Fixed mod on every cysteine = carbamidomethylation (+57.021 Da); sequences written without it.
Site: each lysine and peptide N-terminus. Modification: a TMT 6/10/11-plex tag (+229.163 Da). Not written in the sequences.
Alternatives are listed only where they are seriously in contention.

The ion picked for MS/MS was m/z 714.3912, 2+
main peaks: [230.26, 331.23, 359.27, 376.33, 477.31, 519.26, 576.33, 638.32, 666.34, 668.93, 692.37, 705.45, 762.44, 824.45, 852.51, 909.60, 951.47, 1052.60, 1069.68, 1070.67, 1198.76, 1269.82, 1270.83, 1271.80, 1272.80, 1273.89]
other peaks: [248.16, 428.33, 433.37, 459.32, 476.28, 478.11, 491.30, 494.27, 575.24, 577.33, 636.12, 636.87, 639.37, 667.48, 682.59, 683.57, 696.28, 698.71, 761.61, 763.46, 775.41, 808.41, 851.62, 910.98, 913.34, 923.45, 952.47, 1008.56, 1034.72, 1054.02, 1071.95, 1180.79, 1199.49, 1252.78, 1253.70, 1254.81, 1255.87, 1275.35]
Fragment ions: 331.23 a1 | 359.27 b1 | 376.33 y1 | 459.32 y2-H2O | 477.31 y2 | 491.30 a2 | 519.26 b2 | 576.33 y3 | 577.33 y3 M+1 | 638.32 a3 | 666.34 b3 | 667.48 b3 M+1 | 705.45 precursor-H2O 2+ | 762.44 y4 | 763.46 y4 M+1 | 824.45 a4 | 852.51 b4 | 909.60 y5 | 923.45 a5 | 951.47 b5 | 952.47 b5 M+1 | 1052.60 b6 | 1069.68 y6 | 1070.67 y6 M+1
Candidates:
#1 ECFWVTK (confidence 0.99)
Mods: only the fixed ones; Elemental formula: C61[13C]8H104N12[15N]2O16S; Matched intensity: 63%; Bond coverage: 6 of 6; Source protein: proline--tRNA ligase (PAPYR_8004, A0ABQ8UBN1); Location: 174-180; Observed mass: 1426.768 Da; Order not shown by the fragments: none

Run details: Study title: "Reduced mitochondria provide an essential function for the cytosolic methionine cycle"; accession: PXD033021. Taxonomy: Paratrimastix pyriformis. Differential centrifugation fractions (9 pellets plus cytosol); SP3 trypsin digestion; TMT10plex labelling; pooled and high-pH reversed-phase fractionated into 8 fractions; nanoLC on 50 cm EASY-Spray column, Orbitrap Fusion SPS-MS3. The sample: material: cells; tmt channels: differential centrifugation subcellular fractions (LOPIT). Enzyme: trypsin. Instrument used: Orbitrap Fusion. Fragmentation used: CID. The fragment scans are low resolution (about ±0.5 m/z).